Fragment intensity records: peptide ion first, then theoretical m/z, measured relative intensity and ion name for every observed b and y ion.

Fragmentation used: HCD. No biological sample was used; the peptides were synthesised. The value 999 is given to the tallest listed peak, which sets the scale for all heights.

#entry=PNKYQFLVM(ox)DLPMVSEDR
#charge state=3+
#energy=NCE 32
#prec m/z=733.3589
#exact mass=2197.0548
- 1208.529 | 49 (y10)
- 1061.493 | 85 (y9)
- 1012.479 | 27 (b17^2+)
- 993.987 | 25 (y16^2+)
- 990.541 | 83 (b8)
- 946.466 | 93 (y8)
- 891.472 | 95 (b7)
- 833.382 | 999 (y7)
- 784.378 | 51 (y13^2+)
- 778.388 | 64 (b6)
- 736.329 | 151 (y6)
- 631.320 | 78 (b5)
- 626.805 | 133 (b10^2+)
- 605.289 | 163 (y5)
- 506.221 | 120 (y4)
- 503.261 | 61 (b4)
- 417.195 | 100 (y7^2+)
- 340.198 | 66 (b3)
- 290.146 | 45 (y2)
- 212.103 | 52 (b2)
- 175.119 | 355 (y1)

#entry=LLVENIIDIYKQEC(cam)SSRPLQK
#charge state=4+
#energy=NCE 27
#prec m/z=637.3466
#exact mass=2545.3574
- 1111.068 | 35 (y18^2+)
- 1046.546 | 114 (y17^2+)
- 989.525 | 49 (y16^2+)
- 932.983 | 251 (y15^2+)
- 876.441 | 180 (y14^2+)
- 818.927 | 37 (y13^2+)
- 811.765 | 153 (y20^3+)
- 774.070 | 999 (y19^3+)
- 762.385 | 164 (y12^2+)
- 741.048 | 384 (y18^3+)
- 698.033 | 170 (y17^3+)
- 660.019 | 30 (y16^3+)
- 622.324 | 101 (y15^3+)
- 584.630 | 29 (y14^3+)
- 569.329 | 38 (b5)
- 552.777 | 33 (y9^2+)
- 546.287 | 25 (y13^3+)
- 488.256 | 17 (y8^2+)
- 455.286 | 21 (b4)
- 326.244 | 32 (b3)
- 227.175 | 379 (b2)
- 147.113 | 37 (y1)

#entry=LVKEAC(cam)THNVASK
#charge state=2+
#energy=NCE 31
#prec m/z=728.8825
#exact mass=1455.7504
- 1310.652 | 19 (b12)
- 1244.605 | 196 (y11)
- 1223.620 | 71 (b11)
- 1152.583 | 89 (b10)
- 1116.510 | 331 (y10)
- 1053.515 | 31 (b9)
- 987.468 | 302 (y9)
- 939.472 | 29 (b8)
- 916.431 | 174 (y8)
- 756.400 | 89 (y7)
- 701.365 | 29 (b6)
- 672.340 | 140 (y12^2+)
- 655.830 | 42 (b12^2+)
- 655.352 | 67 (y6)
- 622.806 | 999 (y11^2+)
- 612.314 | 53 (b11^2+)
- 576.795 | 55 (b10^2+)
- 558.759 | 36 (y10^2+)
- 541.334 | 43 (b5)
- 527.261 | 54 (b9^2+)
- 518.293 | 63 (y5)
- 494.237 | 16 (y9^2+)
- 470.297 | 164 (b4)
- 404.250 | 49 (y4)
- 341.255 | 36 (b3)
- 305.182 | 182 (y3)
- 234.145 | 182 (y2)
- 213.160 | 96 (b2)
- 147.113 | 46 (y1)

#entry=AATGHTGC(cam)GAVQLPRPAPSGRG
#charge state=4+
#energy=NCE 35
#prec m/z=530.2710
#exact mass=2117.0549
- 894.490 | 35 (y9)
- 884.368 | 137 (b10)
- 840.934 | 972 (y17^2+)
- 813.331 | 164 (b9)
- 790.410 | 999 (y16^2+)
- 761.899 | 194 (y15^2+)
- 681.884 | 452 (y14^2+)
- 659.334 | 292 (y20^3+)
- 653.373 | 241 (y13^2+)
- 641.337 | 347 (y7)
- 617.854 | 593 (y12^2+)
- 606.644 | 186 (y18^3+)
- 596.279 | 43 (b7)
- 568.320 | 900 (y11^2+)
- 504.291 | 412 (y10^2+)
- 473.247 | 117 (y5)
- 447.749 | 476 (y9^2+)
- 143.081 | 278 (b2)